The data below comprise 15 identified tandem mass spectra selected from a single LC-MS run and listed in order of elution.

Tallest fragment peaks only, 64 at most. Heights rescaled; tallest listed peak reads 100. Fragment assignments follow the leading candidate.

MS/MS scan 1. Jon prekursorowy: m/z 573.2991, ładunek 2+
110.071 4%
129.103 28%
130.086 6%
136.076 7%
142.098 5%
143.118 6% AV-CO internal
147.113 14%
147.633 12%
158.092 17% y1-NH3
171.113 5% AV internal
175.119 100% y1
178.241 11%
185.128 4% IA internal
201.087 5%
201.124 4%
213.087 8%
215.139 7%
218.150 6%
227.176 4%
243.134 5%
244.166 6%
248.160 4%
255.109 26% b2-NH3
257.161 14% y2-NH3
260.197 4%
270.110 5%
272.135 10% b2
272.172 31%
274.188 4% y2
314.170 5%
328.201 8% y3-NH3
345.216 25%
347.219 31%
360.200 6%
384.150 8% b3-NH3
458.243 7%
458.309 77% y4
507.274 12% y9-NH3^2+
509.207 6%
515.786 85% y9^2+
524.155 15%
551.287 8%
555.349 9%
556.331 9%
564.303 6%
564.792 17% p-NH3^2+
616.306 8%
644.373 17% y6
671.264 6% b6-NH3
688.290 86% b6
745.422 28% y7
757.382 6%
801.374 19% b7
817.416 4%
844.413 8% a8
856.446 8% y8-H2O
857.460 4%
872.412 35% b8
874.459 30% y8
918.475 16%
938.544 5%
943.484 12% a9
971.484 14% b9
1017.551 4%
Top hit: DRETADIAVR (0.99)
Modified residues: none
Theoretical neutral mass: 1144.5836 Da
Intensity explained: 65%

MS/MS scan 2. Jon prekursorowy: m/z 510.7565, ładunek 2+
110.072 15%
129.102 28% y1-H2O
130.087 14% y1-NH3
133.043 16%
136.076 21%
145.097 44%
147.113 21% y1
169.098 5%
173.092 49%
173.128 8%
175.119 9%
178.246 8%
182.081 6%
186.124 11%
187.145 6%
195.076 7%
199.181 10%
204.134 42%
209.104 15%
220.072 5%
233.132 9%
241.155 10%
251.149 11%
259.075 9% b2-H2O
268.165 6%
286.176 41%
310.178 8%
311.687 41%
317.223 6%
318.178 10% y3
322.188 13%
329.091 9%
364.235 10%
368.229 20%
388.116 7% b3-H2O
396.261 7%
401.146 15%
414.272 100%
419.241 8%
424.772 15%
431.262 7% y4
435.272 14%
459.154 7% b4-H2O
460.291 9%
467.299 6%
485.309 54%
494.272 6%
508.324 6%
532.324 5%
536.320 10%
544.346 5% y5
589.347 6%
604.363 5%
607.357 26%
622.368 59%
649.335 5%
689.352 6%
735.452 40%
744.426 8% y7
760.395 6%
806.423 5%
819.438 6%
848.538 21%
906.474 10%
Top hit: EM(+15.99)EALLGNK (0.85); or something else (0.15)
Modified residues: oxidation on M2
Theoretical neutral mass: 1019.4957 Da
Intensity explained: 11%
Likely co-fragmented peptide: TAIIHAPIGK [z=2] - b2 173.092, y2 204.134, b3 286.176, y4 414.272, y5 485.309, b5 536.320, b6 607.357, y6 622.368, y7 735.452, y8 848.538

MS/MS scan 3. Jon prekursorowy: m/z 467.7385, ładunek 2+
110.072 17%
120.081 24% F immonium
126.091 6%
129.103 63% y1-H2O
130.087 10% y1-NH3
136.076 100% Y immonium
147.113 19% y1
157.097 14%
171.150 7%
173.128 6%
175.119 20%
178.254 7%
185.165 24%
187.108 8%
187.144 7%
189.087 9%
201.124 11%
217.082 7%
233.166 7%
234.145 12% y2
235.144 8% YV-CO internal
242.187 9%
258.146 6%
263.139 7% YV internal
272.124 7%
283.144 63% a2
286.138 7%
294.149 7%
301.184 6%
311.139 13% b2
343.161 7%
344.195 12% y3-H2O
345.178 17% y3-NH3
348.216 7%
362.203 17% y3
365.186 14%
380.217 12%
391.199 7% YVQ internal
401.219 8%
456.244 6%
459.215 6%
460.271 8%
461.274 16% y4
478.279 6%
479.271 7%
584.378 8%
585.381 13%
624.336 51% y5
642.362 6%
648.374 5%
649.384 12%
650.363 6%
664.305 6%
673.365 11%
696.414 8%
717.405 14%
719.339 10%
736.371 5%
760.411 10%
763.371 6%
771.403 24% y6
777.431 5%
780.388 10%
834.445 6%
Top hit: YFYVQSK (0.99)
Modified residues: none
Theoretical neutral mass: 933.4596 Da
Intensity explained: 53%

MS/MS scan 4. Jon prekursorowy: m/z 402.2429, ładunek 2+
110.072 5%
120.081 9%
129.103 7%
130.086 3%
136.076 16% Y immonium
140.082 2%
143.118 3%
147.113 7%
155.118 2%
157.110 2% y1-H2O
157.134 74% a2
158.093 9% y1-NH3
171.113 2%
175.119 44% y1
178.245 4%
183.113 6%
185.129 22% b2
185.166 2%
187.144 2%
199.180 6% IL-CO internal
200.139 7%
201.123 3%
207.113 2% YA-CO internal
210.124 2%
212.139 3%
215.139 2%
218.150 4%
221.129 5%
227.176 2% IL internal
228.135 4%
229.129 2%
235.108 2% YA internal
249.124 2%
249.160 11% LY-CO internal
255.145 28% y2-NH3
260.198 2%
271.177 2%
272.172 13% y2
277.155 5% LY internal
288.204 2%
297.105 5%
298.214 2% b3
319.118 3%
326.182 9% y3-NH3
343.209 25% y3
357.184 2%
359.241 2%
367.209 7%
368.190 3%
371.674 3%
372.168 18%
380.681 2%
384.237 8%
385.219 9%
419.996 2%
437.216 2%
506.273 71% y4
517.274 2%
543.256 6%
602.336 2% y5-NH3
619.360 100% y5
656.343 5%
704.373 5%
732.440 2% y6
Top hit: AILYAPR (0.99)
Modified residues: none
Theoretical neutral mass: 802.4701 Da
Intensity explained: 72%

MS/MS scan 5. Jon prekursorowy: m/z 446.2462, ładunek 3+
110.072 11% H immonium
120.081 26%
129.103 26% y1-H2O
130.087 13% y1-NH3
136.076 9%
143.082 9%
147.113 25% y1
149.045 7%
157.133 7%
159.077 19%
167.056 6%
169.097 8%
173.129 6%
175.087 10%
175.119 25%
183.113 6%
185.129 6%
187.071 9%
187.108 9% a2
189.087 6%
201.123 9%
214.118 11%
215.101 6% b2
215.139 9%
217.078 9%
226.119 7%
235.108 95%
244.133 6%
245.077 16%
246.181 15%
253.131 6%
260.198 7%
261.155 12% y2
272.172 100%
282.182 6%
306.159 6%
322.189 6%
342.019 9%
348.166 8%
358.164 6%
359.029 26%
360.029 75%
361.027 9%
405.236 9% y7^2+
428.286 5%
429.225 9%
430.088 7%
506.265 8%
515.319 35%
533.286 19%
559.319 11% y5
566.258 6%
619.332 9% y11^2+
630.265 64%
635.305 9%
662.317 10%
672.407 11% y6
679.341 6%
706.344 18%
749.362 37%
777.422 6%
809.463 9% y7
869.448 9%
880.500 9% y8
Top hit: VDEIAHLAQVNK (0.90)
Modified residues: none
Theoretical neutral mass: 1335.7147 Da
Intensity explained: 16%

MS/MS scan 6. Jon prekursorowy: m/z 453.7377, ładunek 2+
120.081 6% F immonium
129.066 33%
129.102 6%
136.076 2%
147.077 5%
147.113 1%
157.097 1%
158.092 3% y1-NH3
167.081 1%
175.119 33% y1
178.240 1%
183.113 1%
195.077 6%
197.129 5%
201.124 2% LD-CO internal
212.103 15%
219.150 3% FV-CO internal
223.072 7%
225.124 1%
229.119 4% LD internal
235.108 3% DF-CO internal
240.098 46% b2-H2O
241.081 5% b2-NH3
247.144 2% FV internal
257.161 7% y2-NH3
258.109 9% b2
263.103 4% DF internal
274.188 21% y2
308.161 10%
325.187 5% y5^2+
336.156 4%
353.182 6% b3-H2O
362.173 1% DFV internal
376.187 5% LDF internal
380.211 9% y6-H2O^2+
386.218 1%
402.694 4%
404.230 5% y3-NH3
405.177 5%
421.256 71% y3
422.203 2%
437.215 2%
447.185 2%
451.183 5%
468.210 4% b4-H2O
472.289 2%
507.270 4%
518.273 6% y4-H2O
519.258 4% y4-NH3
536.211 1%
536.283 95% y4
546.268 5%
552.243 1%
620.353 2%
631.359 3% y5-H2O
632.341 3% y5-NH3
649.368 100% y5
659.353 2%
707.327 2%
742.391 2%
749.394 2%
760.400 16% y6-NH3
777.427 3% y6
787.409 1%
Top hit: EQLDFVR (0.99)
Modified residues: none
Theoretical neutral mass: 905.4607 Da
Intensity explained: 76%

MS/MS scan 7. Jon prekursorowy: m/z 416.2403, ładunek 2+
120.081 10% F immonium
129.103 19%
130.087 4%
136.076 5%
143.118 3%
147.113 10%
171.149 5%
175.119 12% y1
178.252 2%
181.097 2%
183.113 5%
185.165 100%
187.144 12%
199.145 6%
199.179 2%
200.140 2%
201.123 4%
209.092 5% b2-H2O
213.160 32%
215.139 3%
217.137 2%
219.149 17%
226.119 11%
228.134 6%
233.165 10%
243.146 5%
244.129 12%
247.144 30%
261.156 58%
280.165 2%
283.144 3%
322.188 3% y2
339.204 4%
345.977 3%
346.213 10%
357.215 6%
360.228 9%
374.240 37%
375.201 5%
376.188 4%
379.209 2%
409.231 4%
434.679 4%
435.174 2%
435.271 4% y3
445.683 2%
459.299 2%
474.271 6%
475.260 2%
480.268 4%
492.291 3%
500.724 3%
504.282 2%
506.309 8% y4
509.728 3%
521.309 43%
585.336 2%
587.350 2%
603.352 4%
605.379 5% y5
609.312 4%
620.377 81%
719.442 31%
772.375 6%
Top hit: EPVALFR (0.90)
Modified residues: none
Theoretical neutral mass: 830.4650 Da
Intensity explained: 7%

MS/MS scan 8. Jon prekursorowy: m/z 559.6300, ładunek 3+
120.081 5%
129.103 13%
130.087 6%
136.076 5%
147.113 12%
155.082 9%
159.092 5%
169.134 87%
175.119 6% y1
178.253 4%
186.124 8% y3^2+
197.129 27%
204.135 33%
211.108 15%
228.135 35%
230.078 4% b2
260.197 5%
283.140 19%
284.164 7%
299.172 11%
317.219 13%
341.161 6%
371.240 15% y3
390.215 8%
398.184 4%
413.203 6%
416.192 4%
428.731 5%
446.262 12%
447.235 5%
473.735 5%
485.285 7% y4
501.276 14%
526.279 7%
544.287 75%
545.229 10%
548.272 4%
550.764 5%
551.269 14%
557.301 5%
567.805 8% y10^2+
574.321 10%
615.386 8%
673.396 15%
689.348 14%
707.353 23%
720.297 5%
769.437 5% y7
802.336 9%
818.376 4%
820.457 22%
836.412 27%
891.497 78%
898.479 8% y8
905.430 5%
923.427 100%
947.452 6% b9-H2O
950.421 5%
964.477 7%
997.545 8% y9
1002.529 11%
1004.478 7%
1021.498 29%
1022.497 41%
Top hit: NDSIIHVEGNLNPVR (0.90)
Modified residues: none
Theoretical neutral mass: 1675.8642 Da
Intensity explained: 8%

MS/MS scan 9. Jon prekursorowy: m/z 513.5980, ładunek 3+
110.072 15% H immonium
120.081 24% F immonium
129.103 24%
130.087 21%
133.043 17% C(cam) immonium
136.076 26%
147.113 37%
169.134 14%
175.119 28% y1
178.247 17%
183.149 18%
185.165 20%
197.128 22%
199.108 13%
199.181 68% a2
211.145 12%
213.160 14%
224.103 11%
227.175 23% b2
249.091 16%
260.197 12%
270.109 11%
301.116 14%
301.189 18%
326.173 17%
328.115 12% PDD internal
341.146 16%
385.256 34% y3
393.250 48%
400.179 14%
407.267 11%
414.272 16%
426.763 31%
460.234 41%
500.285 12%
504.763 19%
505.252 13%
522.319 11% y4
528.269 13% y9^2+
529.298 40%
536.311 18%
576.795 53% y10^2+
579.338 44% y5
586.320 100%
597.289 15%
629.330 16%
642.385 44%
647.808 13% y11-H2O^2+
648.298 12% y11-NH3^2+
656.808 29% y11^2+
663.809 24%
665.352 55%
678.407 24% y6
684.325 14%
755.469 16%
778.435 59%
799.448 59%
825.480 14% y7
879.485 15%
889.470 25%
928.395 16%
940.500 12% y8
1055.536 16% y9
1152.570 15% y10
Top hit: ILC(+57.02)PDDFVGHPLR (0.99)
Modified residues: carbamidomethylation on C3
Theoretical neutral mass: 1537.7711 Da
Intensity explained: 31%
Likely co-fragmented peptide: M(+15.99)TLEEFLK [z=2] - y1 147.113, b2 249.091, y2 260.197, y3 407.267, y4 536.311, y5 665.352, y6 778.435, y7 879.485

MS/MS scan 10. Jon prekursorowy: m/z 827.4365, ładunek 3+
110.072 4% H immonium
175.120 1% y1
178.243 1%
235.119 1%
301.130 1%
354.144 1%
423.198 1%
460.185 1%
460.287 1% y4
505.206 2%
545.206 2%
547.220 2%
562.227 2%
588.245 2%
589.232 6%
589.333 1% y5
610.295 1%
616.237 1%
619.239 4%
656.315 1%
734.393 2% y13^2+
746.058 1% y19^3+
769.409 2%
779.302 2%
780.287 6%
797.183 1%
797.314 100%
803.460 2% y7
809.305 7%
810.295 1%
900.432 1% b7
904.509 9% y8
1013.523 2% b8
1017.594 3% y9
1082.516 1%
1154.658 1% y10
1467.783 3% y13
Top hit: FPHYQQVIPTDHITTIEIATR (0.90)
Modified residues: none
Theoretical neutral mass: 2479.2860 Da
Intensity explained: 18%

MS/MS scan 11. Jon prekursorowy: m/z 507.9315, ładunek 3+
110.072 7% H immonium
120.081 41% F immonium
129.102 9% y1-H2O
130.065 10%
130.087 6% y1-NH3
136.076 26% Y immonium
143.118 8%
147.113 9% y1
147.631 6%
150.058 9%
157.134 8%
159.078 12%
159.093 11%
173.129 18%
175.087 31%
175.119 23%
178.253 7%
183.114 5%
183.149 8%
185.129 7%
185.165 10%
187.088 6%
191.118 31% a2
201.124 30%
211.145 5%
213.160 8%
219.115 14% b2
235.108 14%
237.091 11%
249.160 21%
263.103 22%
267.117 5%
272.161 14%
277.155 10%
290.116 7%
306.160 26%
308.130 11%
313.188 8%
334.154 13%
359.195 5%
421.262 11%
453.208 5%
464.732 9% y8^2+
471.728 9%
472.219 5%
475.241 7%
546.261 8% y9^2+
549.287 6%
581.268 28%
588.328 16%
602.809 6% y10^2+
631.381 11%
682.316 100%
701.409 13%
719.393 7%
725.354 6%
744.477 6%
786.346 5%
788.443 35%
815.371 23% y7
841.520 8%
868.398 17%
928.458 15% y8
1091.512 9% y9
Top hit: AFVLYLGEHDMVK (0.99)
Modified residues: none
Theoretical neutral mass: 1520.7697 Da
Intensity explained: 24%
Likely co-fragmented peptide: GAVSLLNWR [z=2] - y1 175.119, y3 475.241, y4 588.328, y5 701.409, y6 788.443

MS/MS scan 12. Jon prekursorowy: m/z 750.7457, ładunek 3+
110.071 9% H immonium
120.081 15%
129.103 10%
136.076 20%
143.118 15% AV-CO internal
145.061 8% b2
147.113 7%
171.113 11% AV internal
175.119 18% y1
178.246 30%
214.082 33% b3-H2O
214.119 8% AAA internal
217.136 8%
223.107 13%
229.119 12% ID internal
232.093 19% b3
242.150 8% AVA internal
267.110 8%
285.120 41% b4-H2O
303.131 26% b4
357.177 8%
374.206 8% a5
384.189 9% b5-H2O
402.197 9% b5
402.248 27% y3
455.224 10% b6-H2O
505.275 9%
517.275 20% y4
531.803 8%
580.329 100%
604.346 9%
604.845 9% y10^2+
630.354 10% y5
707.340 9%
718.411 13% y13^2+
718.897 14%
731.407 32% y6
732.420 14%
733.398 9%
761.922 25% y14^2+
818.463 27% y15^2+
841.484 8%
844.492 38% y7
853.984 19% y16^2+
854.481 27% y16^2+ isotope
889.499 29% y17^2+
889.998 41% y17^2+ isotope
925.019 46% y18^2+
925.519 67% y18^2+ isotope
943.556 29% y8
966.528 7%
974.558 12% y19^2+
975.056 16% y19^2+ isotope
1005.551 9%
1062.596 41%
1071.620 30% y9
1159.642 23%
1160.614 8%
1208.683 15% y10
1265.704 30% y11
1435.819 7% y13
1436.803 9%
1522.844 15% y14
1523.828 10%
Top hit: SGSAVAAALSGLGHQVITIDLNR (0.99)
Modified residues: none
Theoretical neutral mass: 2249.2128 Da
Intensity explained: 67%

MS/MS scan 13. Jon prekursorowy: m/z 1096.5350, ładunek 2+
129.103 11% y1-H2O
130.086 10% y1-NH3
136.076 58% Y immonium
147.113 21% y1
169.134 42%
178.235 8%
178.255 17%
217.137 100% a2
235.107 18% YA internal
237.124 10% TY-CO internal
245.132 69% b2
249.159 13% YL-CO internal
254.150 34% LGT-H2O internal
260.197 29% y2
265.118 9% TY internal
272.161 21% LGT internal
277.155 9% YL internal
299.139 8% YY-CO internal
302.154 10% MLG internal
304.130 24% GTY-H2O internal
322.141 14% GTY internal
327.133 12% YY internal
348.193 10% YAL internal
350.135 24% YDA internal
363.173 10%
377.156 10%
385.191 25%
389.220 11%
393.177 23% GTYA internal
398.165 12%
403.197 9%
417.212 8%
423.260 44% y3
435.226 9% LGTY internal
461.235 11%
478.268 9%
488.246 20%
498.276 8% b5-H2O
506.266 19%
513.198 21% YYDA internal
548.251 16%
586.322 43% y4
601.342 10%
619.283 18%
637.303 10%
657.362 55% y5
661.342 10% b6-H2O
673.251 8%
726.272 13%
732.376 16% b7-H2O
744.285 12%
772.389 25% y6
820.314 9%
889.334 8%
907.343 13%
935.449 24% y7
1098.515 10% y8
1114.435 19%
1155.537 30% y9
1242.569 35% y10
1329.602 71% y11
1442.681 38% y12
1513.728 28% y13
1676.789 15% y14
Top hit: IMLGTYALSSGYYDAYYLK (0.99)
Modified residues: none
Theoretical neutral mass: 2191.0547 Da
Intensity explained: 74%

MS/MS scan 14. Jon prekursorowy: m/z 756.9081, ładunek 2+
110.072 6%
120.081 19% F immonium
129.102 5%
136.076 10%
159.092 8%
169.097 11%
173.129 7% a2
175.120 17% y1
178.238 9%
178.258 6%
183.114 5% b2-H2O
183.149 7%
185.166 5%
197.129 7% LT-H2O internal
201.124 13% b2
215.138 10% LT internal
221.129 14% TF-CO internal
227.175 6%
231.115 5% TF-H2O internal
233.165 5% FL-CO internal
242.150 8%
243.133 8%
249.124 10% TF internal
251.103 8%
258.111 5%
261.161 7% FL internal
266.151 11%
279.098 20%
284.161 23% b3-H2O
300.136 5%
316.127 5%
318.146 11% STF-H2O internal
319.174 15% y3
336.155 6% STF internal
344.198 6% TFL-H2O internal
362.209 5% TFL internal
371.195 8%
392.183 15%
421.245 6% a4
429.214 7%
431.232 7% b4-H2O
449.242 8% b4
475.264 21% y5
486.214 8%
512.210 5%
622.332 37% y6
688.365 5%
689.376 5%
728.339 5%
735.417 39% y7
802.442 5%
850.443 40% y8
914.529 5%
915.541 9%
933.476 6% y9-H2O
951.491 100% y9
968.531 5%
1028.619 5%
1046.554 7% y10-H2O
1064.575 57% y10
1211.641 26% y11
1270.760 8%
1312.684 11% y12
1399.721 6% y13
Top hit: LSTFLTDIFGVSGR (0.99)
Modified residues: none
Theoretical neutral mass: 1511.7984 Da
Intensity explained: 70%

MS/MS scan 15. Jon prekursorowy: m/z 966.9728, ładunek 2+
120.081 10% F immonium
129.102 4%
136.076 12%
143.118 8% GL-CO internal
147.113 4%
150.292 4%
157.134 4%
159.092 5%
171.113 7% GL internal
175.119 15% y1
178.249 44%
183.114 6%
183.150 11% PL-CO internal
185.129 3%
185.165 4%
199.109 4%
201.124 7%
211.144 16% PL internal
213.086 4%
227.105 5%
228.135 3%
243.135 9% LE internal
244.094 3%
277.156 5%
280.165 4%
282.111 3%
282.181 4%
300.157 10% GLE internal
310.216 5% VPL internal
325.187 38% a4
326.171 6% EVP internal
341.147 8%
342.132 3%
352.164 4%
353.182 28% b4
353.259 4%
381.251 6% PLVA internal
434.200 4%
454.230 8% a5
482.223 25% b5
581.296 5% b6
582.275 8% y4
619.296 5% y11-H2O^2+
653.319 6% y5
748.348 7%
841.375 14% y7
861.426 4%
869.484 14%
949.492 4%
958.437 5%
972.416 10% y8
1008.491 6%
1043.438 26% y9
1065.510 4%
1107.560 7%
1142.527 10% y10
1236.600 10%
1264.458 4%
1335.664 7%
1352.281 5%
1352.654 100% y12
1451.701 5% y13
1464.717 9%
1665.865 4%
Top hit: (-17.03)-QAGLEVPLVAMGMAFMER (0.99)
Modified residues: cyclisation to pyroglutamate on the N-terminus
Theoretical neutral mass: 1931.9307 Da
Intensity explained: 61%

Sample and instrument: Source species: Moorella thermoacetica ATCC 39073. Proteins extracted with 1% SDS and 8 M urea, sonicated, trypsin digested, C18 spin column cleanup; EASY-nano-LC 1200 coupled to Orbitrap Fusion Lumos, DDA, label-free. Conditions of this sample: strain: ATCC 39073. The peptides result from digestion with trypsin. The mass spectrometer used was Orbitrap Fusion Lumos, with HCD as the fragmentation method.